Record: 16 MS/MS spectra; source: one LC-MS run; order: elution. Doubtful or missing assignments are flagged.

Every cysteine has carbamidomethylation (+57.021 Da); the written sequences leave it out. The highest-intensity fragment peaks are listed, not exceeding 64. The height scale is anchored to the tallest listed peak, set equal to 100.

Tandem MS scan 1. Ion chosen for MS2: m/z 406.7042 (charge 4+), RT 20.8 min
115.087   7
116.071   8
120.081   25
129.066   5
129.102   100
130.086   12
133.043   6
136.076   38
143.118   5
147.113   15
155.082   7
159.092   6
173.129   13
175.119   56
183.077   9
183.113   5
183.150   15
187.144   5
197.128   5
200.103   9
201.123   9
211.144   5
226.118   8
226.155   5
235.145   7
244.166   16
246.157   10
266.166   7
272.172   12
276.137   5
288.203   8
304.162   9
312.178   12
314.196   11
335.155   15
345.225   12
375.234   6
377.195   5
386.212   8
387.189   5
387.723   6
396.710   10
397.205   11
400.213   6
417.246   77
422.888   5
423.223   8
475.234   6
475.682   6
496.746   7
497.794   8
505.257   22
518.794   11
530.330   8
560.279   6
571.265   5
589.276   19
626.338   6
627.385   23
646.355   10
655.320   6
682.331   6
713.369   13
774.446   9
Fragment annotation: 175.119 = y_1; 246.157 = y_2; 345.225 = y_3; 505.257 = y_4; 235.145 = b_4++; 713.369 = b_6; 560.279 = b_10++; 682.331 = y_12-NH3++; 133.043 = Imm-C(cam); 136.076 = Imm-Y
Proposed peptides:
1. RSKPDEGSYVCVAR, 90%

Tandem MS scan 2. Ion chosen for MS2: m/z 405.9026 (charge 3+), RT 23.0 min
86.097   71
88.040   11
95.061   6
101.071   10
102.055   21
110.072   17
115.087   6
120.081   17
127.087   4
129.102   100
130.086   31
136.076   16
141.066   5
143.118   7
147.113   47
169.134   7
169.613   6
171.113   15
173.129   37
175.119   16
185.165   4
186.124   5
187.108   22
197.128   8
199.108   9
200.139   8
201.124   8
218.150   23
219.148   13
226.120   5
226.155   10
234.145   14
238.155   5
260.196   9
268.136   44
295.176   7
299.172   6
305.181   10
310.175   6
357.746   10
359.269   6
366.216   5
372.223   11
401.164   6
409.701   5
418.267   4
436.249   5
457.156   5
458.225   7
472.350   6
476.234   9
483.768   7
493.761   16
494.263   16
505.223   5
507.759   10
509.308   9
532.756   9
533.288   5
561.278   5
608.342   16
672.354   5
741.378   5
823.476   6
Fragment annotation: 147.113 = y_1; 260.196 = y_2; 359.269 = y_3; 472.350 = y_4; 357.746 = y_6++; 509.308 = y_9++; 372.223 = y_10+++; 199.108 = b_2; 129.102 = y_1-H2O; 130.086 = y_1-NH3; 171.113 = a_2; 401.164 = PTSD internal; 86.097 = Imm-L/I; 88.040 = Imm-D
Proposed peptides:
1. TPTSDNKIVLK, 99%

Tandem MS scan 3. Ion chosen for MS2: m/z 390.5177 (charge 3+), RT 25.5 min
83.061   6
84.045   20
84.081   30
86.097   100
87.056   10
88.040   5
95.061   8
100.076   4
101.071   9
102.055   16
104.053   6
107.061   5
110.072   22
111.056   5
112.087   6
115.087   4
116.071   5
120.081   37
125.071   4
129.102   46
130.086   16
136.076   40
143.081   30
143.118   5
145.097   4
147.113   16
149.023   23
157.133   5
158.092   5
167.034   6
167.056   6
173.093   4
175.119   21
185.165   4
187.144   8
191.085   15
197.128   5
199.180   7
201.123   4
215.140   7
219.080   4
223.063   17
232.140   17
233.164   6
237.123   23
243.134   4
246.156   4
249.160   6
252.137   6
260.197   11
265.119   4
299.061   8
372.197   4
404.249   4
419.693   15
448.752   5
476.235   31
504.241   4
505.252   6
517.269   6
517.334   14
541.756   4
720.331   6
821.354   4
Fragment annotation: 175.119 = y_1; 232.140 = y_2; 252.137 = y_4++; 419.693 = y_7++; 476.235 = y_8++; 541.756 = y_9++; 219.080 = b_2; 158.092 = y_1-NH3; 243.134 = y_4-H2O++; 821.354 = y_7-NH3; 191.085 = a_2; 86.097 = Imm-L/I; 88.040 = Imm-D; 104.053 = Imm-M; 112.087 = Imm-R-NH3; 136.076 = Imm-Y
Proposed peptides:
1. SMLGYDRDGR, 99%
Protein's organism: Homo sapiens

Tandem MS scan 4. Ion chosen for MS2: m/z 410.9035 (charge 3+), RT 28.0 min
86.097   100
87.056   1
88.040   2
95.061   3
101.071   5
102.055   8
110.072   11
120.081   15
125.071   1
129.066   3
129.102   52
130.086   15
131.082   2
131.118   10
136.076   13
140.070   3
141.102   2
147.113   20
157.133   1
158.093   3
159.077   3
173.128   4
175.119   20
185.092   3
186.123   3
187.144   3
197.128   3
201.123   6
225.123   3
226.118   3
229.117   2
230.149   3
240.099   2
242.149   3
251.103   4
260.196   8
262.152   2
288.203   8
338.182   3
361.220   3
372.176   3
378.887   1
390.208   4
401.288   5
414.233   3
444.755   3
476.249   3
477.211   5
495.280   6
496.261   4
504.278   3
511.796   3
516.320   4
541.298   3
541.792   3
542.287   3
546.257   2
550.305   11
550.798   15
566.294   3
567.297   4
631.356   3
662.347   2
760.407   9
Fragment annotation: 147.113 = y_1; 260.196 = y_2; 187.144 = y_3++; 760.407 = y_6; 444.755 = y_7++; 495.280 = y_8++; 242.149 = b_2; 129.102 = y_1-H2O; 130.086 = y_1-NH3; 550.305 = y_9-H2O++; 550.798 = y_9-NH3++; 225.123 = b_2-NH3; 230.149 = TK internal; 372.176 = EEL internal; 86.097 = Imm-L/I; 101.071 = Imm-Q; 102.055 = Imm-E
Proposed peptides:
1. LQTKEEELLK, 99%
Protein's organism: Homo sapiens

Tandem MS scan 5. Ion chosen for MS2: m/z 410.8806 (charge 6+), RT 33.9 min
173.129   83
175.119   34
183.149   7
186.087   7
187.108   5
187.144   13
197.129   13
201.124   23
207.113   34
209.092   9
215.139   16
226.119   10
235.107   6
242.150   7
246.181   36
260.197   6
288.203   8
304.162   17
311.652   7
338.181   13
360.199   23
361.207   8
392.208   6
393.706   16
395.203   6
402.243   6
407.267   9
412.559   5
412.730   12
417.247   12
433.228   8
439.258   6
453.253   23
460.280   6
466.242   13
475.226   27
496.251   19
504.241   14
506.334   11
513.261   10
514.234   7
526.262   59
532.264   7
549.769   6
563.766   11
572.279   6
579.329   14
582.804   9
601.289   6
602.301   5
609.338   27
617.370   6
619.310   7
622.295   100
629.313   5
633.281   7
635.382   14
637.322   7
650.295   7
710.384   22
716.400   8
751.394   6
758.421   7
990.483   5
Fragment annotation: 246.181 = y_2; 361.207 = y_3; 460.280 = y_4; 751.394 = y_6; 513.261 = y_8++; 412.559 = y_10+++; 187.108 = b_2; 563.766 = b_11++
Proposed peptides:
1. VSFNKPDSHGGVPIHHYQVDVK, 90%
Protein's organism: Homo sapiens

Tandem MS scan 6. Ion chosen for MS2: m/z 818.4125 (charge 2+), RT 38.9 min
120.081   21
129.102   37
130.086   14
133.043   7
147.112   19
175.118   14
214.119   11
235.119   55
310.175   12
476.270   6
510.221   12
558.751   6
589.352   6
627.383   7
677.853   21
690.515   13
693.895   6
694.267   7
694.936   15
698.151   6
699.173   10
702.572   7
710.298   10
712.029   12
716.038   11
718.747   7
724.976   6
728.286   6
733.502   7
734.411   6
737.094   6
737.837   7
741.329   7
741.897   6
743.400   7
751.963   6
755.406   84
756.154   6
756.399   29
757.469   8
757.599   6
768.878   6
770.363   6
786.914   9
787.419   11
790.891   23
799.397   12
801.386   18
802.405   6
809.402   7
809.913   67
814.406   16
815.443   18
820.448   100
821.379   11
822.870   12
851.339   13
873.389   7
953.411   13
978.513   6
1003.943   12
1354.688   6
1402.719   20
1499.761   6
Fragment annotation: 147.112 = y_1; 476.270 = y_4; 589.352 = y_5; 815.443 = y_7; 978.513 = y_8; 768.878 = y_14++; 214.119 = b_2; 821.379 = b_8; 129.102 = y_1-H2O; 130.086 = y_1-NH3; 809.402 = p-H2O++
Proposed peptides:
1. VNSDGGKYPELSLEK, 99%
Protein's organism: Homo sapiens

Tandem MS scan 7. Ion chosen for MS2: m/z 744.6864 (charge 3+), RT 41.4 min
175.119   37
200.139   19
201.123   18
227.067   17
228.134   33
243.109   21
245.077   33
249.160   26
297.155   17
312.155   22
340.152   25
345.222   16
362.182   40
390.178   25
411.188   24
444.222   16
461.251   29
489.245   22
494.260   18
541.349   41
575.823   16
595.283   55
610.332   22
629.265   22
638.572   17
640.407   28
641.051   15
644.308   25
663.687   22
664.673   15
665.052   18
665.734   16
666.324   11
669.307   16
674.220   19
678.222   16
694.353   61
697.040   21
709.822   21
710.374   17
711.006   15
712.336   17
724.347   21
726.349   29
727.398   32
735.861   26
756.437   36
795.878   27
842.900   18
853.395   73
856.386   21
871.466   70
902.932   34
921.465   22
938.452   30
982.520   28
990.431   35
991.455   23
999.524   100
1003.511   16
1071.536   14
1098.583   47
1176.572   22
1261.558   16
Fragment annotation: 991.455 = y_8; 1176.572 = y_10; 795.878 = y_14++; 245.077 = b_2; 644.308 = y_11-H2O++; 227.067 = b_2-H2O; 340.152 = b_3-H2O; 411.188 = b_4-H2O
Proposed peptides:
1. EDIAVNGEVEGKEEVEQETK, 60%
2. YLTEHPDPNNENIVGYNNK selected as M+1, 5%
3. other, 35%

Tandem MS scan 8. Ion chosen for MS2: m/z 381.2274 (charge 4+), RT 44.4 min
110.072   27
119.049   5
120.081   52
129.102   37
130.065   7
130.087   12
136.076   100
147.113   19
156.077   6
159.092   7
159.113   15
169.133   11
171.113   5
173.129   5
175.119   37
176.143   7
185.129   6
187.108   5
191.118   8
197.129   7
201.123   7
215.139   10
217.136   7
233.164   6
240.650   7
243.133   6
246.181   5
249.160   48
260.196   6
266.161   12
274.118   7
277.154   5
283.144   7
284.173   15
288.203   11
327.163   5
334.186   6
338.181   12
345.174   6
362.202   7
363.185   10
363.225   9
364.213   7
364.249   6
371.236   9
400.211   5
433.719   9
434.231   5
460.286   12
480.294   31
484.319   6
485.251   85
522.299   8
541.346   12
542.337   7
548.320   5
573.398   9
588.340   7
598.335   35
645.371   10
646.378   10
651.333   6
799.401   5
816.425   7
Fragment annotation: 147.113 = y_1; 284.173 = y_2; 480.294 = y_4; 240.650 = y_4++; 816.425 = b_7; 129.102 = y_1-H2O; 130.087 = y_1-NH3; 266.161 = y_2-H2O; 799.401 = b_7-NH3; 217.136 = a_2; 110.072 = Imm-H
Proposed peptides:
1. LMKLENSIIPVHK, 90%

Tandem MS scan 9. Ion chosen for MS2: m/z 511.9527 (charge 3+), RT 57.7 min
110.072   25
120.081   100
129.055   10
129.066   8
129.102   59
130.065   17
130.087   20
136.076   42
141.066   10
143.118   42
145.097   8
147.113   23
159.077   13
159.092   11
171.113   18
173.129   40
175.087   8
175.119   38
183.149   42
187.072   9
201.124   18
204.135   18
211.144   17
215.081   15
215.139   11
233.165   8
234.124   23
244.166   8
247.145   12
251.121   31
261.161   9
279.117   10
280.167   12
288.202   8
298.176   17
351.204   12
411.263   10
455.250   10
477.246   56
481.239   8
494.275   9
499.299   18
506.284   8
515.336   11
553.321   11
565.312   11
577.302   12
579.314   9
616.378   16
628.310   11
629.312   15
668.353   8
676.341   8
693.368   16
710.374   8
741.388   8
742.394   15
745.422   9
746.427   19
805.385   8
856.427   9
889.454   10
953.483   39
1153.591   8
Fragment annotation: 175.119 = y_1; 565.312 = y_4; 693.368 = y_5; 856.427 = y_6; 953.483 = y_7; 477.246 = y_7++; 1153.591 = y_9; 577.302 = y_9++; 455.250 = y_11+++; 171.113 = b_2; 676.341 = y_5-NH3; 143.118 = a_2; 280.167 = PLS-H2O internal; 298.176 = PLS internal; 411.263 = PLSL internal; 120.081 = Imm-F; 136.076 = Imm-Y
Proposed peptides:
1. AVPLSLPYQDFKR, 99%
Protein's organism: Homo sapiens

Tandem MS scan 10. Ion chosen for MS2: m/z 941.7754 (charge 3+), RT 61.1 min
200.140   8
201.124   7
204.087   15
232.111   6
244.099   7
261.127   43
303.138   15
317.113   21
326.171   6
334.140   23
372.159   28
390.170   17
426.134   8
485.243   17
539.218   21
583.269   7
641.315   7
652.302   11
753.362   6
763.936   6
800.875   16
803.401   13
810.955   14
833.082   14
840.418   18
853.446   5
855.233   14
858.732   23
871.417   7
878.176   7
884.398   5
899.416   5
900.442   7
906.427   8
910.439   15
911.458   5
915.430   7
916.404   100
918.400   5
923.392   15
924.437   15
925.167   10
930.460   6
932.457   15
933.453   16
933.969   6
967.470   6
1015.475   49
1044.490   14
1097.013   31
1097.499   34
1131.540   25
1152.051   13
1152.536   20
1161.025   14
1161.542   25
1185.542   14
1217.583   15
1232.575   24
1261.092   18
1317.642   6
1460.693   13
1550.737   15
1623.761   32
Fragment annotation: 641.315 = y_5; 884.398 = y_7; 1015.475 = y_17++; 1097.013 = y_18++; 1161.025 = y_19++; 1217.583 = y_20++; 1261.092 = y_21++; 1317.642 = y_22++; 303.138 = b_2; 390.170 = b_3; 900.442 = y_15-H2O++; 1152.536 = y_19-NH3++; 326.171 = b_3-CH4SO; 372.159 = b_3-H2O; 485.243 = b_4-H2O
Proposed peptides:
1. [Acetyl]-M[Oxidation]LSLQYPDVYRDETAVQDYHGHK, 90%
Protein's organism: Homo sapiens

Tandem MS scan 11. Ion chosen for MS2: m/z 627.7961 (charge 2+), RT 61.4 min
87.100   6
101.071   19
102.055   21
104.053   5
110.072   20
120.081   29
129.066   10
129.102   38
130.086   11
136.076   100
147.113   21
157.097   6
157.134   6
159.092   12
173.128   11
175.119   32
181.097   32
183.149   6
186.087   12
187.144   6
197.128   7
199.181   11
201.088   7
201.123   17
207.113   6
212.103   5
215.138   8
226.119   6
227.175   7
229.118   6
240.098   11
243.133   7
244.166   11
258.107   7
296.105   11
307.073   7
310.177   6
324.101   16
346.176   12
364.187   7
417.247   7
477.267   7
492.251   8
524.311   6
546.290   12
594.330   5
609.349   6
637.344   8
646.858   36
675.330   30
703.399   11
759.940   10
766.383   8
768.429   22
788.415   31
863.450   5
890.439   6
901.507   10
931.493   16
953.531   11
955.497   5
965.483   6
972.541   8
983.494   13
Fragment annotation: 147.113 = y_1; 310.177 = y_2; 524.311 = y_4; 768.429 = y_6; 931.493 = y_7; 324.101 = b_2; 129.102 = y_1-H2O; 130.086 = y_1-NH3; 296.105 = a_2; 346.176 = PFT internal; 120.081 = Imm-F; 136.076 = Imm-Y
Proposed peptides:
1. YCYPFTIYK, 99%

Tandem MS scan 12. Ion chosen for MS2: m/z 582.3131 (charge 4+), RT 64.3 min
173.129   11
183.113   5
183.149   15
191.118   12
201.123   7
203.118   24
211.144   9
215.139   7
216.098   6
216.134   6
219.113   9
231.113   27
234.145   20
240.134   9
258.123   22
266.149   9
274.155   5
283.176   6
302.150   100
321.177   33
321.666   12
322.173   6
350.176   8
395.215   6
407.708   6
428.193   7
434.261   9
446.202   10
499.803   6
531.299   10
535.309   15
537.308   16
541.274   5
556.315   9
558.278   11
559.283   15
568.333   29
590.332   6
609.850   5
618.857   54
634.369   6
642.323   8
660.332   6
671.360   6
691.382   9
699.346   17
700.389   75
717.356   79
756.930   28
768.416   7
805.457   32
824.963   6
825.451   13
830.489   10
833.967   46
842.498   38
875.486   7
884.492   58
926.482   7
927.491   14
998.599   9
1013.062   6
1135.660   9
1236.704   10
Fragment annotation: 556.315 = y_9++; 805.457 = y_14++; 537.308 = y_14+++; 833.967 = y_15++; 884.492 = y_16++; 216.098 = b_3; 559.283 = b_7; 660.332 = b_8; 717.356 = b_9; 824.963 = y_15-H2O++; 825.451 = y_15-NH3++; 875.486 = y_16-H2O++; 541.274 = b_7-H2O; 642.323 = b_8-H2O; 321.666 = b_8-H2O++; 699.346 = b_9-H2O; 350.176 = b_9-H2O++; 531.299 = a_7
Proposed peptides:
1. SGAGKSATGNTILGRSAFFSQLR, 60%
2. other, 40%

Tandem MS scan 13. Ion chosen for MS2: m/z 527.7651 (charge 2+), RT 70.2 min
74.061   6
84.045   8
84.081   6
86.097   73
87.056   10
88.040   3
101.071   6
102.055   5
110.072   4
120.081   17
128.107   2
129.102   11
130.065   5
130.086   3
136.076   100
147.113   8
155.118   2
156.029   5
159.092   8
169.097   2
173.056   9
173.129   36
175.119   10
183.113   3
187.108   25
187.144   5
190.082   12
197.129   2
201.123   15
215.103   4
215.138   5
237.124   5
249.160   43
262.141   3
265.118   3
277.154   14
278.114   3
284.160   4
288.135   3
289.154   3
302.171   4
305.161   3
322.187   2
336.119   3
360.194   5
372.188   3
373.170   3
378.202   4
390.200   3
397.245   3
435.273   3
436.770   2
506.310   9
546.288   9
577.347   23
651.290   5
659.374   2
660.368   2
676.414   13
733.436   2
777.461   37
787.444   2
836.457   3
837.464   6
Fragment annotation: 190.082 = y_2; 201.123 = b_2; 302.171 = b_3; 173.056 = y_2-NH3; 336.119 = y_3-NH3; 183.113 = b_2-H2O; 284.160 = b_3-H2O; 397.245 = b_4-H2O; 74.061 = a_1; 173.129 = a_2; 187.144 = TL-CO internal; 197.129 = TL-H2O internal; 215.138 = TL internal; 237.124 = TY-CO internal; 265.118 = TY internal; 278.114 = YN internal; 288.135 = WT internal; 86.097 = Imm-L/I; 87.056 = Imm-N; 136.076 = Imm-Y; 159.092 = Imm-W
Proposed peptides:
1. TVTLWTYNG, 85%
2. other, 15%
Protein's organism: Homo sapiens
Probably co-isolated: YLTVAAIFR/2 at m/z 527.31, with 175.119 = y_1; 277.154 = b_2; 322.187 = y_2; 378.202 = b_3; 435.273 = y_3; 506.310 = y_4; 577.347 = y_5; 676.414 = y_6; 777.461 = y_7

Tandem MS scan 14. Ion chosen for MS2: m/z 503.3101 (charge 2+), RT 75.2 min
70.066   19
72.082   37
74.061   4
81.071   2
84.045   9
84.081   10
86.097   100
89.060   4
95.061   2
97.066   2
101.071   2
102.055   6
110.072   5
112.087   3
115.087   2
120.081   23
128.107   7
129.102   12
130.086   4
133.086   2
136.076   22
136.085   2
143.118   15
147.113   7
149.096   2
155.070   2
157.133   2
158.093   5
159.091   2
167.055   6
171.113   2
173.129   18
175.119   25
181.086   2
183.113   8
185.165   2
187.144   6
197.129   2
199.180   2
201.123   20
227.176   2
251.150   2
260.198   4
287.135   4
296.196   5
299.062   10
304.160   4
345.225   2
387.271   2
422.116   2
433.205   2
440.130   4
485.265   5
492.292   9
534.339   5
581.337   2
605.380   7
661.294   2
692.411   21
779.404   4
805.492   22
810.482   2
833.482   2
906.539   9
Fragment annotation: 175.119 = y_1; 345.225 = y_3; 492.292 = y_4; 605.380 = y_5; 692.411 = y_6; 805.492 = y_7; 906.539 = y_8; 201.123 = b_2; 158.093 = y_1-NH3; 183.113 = b_2-H2O; 296.196 = b_3-H2O; 173.129 = a_2; 143.118 = GL-CO internal; 171.113 = GL internal; 72.082 = Imm-V; 74.061 = Imm-T; 86.097 = Imm-L/I; 112.087 = Imm-R-NH3; 120.081 = Imm-F
Proposed peptides:
1. VTLSLFGLR, 99%
Protein's organism: Homo sapiens

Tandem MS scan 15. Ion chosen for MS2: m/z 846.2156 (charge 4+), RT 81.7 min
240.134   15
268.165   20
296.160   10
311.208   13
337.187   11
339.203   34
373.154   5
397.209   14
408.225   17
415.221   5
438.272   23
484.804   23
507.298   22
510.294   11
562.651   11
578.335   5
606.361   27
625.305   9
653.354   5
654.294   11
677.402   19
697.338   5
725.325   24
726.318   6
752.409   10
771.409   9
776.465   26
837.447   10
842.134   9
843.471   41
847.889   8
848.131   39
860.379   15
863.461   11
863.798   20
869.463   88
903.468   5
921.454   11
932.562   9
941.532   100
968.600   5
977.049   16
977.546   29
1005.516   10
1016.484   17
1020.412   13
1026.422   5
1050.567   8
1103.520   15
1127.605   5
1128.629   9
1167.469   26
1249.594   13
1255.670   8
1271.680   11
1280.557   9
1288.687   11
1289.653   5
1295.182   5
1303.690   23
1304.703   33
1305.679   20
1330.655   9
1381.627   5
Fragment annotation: 968.600 = y_8; 484.804 = y_8++; 843.471 = y_15++; 562.651 = y_15+++; 941.532 = y_17++; 977.049 = y_18++; 1050.567 = y_19++; 1127.605 = y_21++; 1303.690 = y_25++; 869.463 = y_25+++; 268.165 = b_3; 339.203 = b_4; 507.298 = b_6; 578.335 = b_7; 677.402 = b_8; 776.465 = b_9; 1295.182 = y_25-NH3++; 311.208 = a_4; 240.134 = APA internal; 296.160 = PPT internal; 337.187 = APAP internal; 373.154 = PGM[Oxidation]A internal; 408.225 = PAPAA internal; 438.272 = PAAVV internal; 977.546 = y_18++ 13C
Proposed peptides:
1. VAPAPAAVVPPTGPGM[Oxidation]APVPTGVFTDIPISNIRR, 90%
Protein's organism: Homo sapiens

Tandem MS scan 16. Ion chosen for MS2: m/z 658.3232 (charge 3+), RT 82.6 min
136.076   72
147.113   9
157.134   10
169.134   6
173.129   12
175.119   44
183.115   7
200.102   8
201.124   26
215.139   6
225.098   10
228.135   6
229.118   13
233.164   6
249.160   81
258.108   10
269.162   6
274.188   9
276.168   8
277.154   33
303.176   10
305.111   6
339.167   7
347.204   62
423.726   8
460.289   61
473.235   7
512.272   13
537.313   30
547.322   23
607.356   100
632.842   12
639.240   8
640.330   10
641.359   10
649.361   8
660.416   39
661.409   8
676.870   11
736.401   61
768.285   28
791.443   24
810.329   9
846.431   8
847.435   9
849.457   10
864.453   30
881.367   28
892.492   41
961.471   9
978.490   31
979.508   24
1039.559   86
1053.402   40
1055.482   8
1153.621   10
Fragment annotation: 175.119 = y_1; 303.176 = y_2; 660.416 = y_5; 791.443 = y_6; 892.492 = y_7; 229.118 = b_2; 201.124 = a_2; 136.076 = Imm-Y
Proposed peptides:
1. IDAYVDEQM[Oxidation]TMKTKQR, 90%
Probably co-isolated: LDFSM[Oxidation]AEALNQEFLATR/3 at m/z 657.99, with 276.168 = y_2; 347.204 = y_3; 460.289 = y_4; 607.356 = y_5; 736.401 = y_6; 810.329 = b_7; 864.453 = y_7; 881.367 = b_8

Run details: Organisms in this study: Homo sapiens and Mus musculus. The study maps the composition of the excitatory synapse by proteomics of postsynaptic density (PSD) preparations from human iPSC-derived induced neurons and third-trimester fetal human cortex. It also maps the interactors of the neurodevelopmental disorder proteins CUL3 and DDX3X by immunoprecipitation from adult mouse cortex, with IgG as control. PSD fractionation (sucrose/Triton/deoxycholate) or antibody immunoprecipitation from cortex lysate; SDS-PAGE, gel slices trypsin-digested, peptides extracted, stage-tip desalting; nanoLC (EASY-nLC1200) on Q Exactive Plus Orbitrap. Sample details: strain: hiPSC-derived induced neurons; material: induced neurons; time: 3 weeks; extract: postsynaptic density fraction. Peptides were produced with trypsin as the protease. Fragmentation = HCD.